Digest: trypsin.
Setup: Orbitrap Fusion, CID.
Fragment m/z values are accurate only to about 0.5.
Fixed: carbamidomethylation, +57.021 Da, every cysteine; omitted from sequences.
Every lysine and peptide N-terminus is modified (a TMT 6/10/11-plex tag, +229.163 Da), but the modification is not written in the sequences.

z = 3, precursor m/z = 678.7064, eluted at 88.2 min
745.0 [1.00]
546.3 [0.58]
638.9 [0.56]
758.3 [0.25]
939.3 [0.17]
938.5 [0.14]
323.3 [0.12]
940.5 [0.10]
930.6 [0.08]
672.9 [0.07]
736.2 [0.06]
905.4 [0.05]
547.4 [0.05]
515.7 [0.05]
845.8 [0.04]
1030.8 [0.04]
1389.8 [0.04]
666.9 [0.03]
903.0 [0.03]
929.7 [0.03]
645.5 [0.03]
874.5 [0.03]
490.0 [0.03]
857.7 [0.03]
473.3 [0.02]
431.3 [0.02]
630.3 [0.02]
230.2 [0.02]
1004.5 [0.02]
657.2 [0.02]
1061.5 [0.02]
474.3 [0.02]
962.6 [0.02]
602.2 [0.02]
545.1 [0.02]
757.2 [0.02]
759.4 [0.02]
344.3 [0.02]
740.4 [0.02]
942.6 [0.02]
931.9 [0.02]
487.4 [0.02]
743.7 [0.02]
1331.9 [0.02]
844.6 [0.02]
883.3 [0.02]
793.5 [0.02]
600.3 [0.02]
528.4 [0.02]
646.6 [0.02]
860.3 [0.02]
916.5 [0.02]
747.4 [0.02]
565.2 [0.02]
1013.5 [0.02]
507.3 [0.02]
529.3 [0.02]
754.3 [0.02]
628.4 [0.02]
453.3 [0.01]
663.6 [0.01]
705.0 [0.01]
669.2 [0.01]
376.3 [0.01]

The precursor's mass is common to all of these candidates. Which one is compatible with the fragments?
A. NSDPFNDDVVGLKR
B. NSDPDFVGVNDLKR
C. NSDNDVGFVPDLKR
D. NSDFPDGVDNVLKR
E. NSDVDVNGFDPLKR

Choice B, NSDPDFVGVNDLKR.

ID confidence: 99%
Matched peaks: 745.0 = y11++, 546.3 = b3+, 638.9 = y9++, 758.3 = b5+, 323.3 = y3++, 930.6 = b13++, 672.9 = precursor-H2O+++, 905.4 = b6+, 547.4 = b3+ iso1, 515.7 = y7++, 845.8 = y13++, 1030.8 = y7+, 1389.8 = b11+, 645.5 = y3+, 874.5 = y5+, 431.3 = b2+, 1004.5 = b7+, 1061.5 = b8+, 759.4 = b5+ iso1, 646.6 = y3+ iso1